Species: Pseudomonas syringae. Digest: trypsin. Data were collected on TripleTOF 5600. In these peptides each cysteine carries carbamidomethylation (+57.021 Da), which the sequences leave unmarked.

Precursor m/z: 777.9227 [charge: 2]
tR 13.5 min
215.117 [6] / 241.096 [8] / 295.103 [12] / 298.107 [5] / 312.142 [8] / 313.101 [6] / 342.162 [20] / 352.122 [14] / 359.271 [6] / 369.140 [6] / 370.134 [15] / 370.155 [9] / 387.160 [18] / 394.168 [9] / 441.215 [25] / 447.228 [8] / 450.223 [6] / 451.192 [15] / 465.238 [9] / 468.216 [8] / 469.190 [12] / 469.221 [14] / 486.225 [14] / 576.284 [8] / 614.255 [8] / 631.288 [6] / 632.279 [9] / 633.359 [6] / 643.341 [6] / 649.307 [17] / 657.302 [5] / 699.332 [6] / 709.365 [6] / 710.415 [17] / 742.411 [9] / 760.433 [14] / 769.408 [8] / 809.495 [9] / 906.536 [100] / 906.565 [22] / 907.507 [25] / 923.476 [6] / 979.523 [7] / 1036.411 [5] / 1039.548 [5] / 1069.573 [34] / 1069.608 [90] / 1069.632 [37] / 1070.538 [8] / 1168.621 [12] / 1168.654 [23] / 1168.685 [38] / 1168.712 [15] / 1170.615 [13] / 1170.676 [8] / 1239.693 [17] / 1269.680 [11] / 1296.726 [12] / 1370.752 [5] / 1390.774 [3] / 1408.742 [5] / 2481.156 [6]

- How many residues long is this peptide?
  It has 15 residues.

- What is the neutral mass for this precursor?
  Mass (neutral) 1553.831 Da, computed as (m/z − 1.00728) × 2.

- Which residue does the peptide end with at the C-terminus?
  Lysine (K)

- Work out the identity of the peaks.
  359.271 (y_3), 710.415 (y_6), 809.495 (y_7), 906.536 (y_8), 1069.608 (y_9), 1168.654 (y_10), 1239.693 (y_11), 1296.726 (y_12), 387.160 (b_5), 486.225 (b_6), 649.307 (b_7), 1408.742 (b_14), 241.096 (b_3-H2O), 370.134 (b_5-NH3), 468.216 (b_6-H2O), 631.288 (b_7-H2O), 632.279 (b_7-NH3), 769.408 (parent-NH3^2), 447.228 (int. YPVS), 465.238 (int. SYTL)

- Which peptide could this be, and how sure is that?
  GSNGAVYPVSYTLVK, 0.99